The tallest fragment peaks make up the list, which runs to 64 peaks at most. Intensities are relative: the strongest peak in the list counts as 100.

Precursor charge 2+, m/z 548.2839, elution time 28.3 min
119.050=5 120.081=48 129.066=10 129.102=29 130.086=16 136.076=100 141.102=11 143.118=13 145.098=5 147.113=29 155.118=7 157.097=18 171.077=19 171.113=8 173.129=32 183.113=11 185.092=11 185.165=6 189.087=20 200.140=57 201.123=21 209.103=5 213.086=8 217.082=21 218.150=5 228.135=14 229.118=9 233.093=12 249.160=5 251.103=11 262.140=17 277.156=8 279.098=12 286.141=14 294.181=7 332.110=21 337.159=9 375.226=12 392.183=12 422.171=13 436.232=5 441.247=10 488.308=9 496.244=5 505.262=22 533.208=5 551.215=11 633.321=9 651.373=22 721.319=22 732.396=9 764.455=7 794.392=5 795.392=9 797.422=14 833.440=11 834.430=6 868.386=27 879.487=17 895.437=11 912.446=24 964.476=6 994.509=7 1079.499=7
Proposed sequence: TDDIYLLDK
P(correct): 0.99
Modified residues: none | Monoisotopic mass: 1094.5496 Da | Precursor mass error: +3.4 ppm | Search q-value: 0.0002 | Neutral mass: 1094.553 Da | Stretches of unproven order: none
Marked peaks: 129.102: y1-H2O+ | 130.086: y1-NH3+ | 136.076: immonium Y | 147.113: y1+ | 189.087: a2+ | 217.082: b2+ | 262.140: y2+ | 332.110: b3+ | 375.226: y3+ | 392.183: int. DIY | 488.308: y4+ | 651.373: y5+ | 764.455: y6+ | 834.430: b7+ | 879.487: y7+ | 994.509: y8+
Likely co-fragmented peptide: NLFGIEC(cam)DK, charge 2, m/z 548.26; its peaks: 228.135: b2+ | 422.171: y3+ | 551.215: y4+ | 721.319: y6+ | 868.386: y7+

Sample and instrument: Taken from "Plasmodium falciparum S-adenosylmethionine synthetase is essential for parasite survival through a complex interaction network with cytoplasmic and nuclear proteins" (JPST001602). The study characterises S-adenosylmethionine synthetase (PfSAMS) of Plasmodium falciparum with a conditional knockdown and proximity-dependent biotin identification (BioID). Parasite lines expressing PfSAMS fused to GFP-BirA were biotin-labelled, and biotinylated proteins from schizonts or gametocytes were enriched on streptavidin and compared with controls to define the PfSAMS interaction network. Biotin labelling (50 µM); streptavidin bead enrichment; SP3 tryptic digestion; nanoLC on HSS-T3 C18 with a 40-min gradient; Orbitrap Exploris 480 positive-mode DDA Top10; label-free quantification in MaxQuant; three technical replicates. Sample conditions: organism: Plasmodium falciparum; strain: NF54; extract: streptavidin pull-down of biotinylated proteins; method: nanoLC-MS/MS Orbitrap Exploris 480 DDA positive mode. Digestion was done with trypsin. Peptide fragmentation: HCD.